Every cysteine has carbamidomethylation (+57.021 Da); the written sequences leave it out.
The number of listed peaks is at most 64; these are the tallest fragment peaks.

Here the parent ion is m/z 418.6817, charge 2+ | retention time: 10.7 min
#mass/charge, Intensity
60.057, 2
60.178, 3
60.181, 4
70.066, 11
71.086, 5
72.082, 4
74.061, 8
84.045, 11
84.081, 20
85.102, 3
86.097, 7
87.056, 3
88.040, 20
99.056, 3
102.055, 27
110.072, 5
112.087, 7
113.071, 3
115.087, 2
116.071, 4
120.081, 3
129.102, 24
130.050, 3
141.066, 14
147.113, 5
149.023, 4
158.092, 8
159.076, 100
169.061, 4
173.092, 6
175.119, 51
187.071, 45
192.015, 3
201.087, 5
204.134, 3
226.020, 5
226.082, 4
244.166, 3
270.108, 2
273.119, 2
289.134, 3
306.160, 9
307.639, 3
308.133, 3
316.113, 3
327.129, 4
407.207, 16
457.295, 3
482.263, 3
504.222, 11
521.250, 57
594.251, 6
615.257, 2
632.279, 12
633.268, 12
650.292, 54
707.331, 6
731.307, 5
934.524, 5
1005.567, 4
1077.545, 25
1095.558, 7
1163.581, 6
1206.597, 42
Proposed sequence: DAENTMR
Assignment confidence: 99%
PTMs: none
Elemental formula: C31H53N11O14S
Calculated mass: 835.3494 Da
Backbone bonds with an ion: 5 of 6
Neutral mass: 835.349 Da
What each peak is: 159.076 [a2] | 521.250 [y4] | 650.292 [y5] | 175.119 [y1] | 187.071 [b2] | 102.055 [imm(E)] | 88.040 [a1] | 407.207 [y3] | 633.268 [y5-NH3] | 632.279 [y5-H2O] | 84.045 [imm(E-H2O)] | 504.222 [y4-NH3] | 306.160 [y2] | 158.092 [y1-NH3] | 74.061 [imm(T)] | 112.087 [imm(R-NH3)] | 173.092 [internal AE-CO] | 201.087 [internal AE] | 169.061 [b2-H2O] | 87.056 [imm(N)] | 316.113 [b3] | 289.134 [y2-NH3]

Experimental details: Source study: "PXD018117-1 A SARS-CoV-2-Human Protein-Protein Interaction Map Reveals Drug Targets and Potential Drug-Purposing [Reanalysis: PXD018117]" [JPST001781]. Digestion enzyme: trypsin. For these measurements the instrument was Q Exactive Plus.